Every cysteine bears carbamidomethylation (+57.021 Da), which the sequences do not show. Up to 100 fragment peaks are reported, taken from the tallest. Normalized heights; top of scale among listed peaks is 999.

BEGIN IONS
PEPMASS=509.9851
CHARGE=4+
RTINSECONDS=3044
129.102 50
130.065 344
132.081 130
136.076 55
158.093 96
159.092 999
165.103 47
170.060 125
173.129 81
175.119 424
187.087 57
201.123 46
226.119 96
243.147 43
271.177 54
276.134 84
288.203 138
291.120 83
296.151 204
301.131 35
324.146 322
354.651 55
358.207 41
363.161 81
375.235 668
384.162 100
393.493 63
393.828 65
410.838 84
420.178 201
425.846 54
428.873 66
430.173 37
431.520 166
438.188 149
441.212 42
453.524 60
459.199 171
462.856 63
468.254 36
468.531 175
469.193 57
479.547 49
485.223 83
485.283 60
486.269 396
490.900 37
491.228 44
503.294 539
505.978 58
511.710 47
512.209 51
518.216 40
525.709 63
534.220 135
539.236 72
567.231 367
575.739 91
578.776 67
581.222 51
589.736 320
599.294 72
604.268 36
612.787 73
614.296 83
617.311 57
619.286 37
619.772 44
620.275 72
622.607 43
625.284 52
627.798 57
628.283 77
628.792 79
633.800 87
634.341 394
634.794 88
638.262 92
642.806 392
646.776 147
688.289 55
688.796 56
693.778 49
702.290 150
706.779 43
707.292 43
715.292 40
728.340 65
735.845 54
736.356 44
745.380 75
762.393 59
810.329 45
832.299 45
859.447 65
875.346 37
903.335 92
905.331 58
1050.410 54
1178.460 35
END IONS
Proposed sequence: not identified
Precursor neutral mass: 2035.911 Da

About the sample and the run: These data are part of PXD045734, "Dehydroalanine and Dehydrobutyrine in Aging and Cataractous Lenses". The specimen is from Homo sapiens. Experimental condition: material: lens fiber cells; extract: urea-soluble fraction; lens region: inner nucleus. The digest was prepared with trypsin. The instrument in this experiment was Q Exactive; ions were fragmented by HCD.